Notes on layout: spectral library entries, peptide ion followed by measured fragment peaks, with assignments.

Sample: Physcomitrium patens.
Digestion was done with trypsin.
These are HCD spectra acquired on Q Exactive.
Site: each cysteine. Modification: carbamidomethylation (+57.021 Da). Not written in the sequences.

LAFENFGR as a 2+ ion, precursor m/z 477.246
104.054	19	?
110.071	17	?
120.081	100	Imm-F
121.078	17	?
136.075	31	?
136.461	15	?
144.286	12	?
145.112	18	?
157.134	16	a(2)
161.750	14	?
166.284	12	?
177.081	28	?
177.332	11	?
185.128	20	b(2)
187.159	18	?
188.822	14	?
203.119	13	?
214.289	14	?
231.125	23	?
237.134	15	?
289.139	13	?
305.140	18	?
315.502	13	?
352.207	12	?
356.993	13	?
493.249	21	y(4)
494.259	24	?
593.300	17	?
622.291	16	y(5)
769.362	44	y(6)
840.410	16	?
Confidence: near certain

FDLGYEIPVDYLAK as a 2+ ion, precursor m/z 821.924
120.081	20	Imm-F
121.077	5	?
127.052	2	?
136.076	6	Imm-Y
175.119	2	?
177.102	3	?
183.149	10	?
185.143	4	?
187.159	1	?
189.101	5	?
193.097	2	?
197.107	2	?
205.097	3	?
211.144	4	?
213.137	4	?
217.097	8	?
221.092	3	?
231.148	24	?
235.108	3	a(2)
245.128	4	?
263.102	7	b(2)
279.112	15	?
286.139	2	?
293.113	2	?
312.156	3	?
328.201	6	?
329.198	100	?
331.178	3	?
343.179	2	?
350.134	2	?
377.161	2	?
379.178	14	?
443.279	2	?
463.218	2	?
475.217	2	?
477.226	3	?
493.260	1	?
494.296	3	y(4)
588.305	2	?
591.835	1	?
592.332	2	?
609.324	1	y(5)
659.336	2	?
761.435	2	?
805.447	20	y(7)
817.452	4	?
818.460	6	?
918.534	5	y(8)
964.517	3	?
965.524	5	?
966.534	6	?
979.485	2	?
981.494	1	?
1047.574	4	y(9)
1078.602	1	?
1175.663	2	?
1176.662	2	?
1177.663	3	?
1181.663	2	?
1182.670	6	?
1210.637	1	y(10)
1267.644	4	y(11)
1312.695	2	?
1380.740	1	y(12)
Confidence: near certain

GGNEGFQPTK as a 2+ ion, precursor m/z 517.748
102.056	12	Imm-E
113.063	16	?
115.051	13	b(2)
115.430	13	?
129.102	56	y(1)-H2O
130.086	21	y(1)-NH3
136.076	12	?
137.072	16	?
147.076	16	?
147.113	74	y(1)
171.113	15	?
175.119	18	?
186.309	13	?
216.099	12	?
226.082	14	?
229.093	27	b(3)
248.157	12	y(2)
258.144	40	?
260.196	21	?
291.166	20	?
309.194	14	?
345.212	100	y(3)
347.228	43	?
364.210	13	?
369.642	12	?
373.658	12	?
414.510	13	?
475.230	13	?
620.339	23	y(5)
677.360	48	y(6)
788.401	14	?
806.403	21	y(7)
Confidence: near certain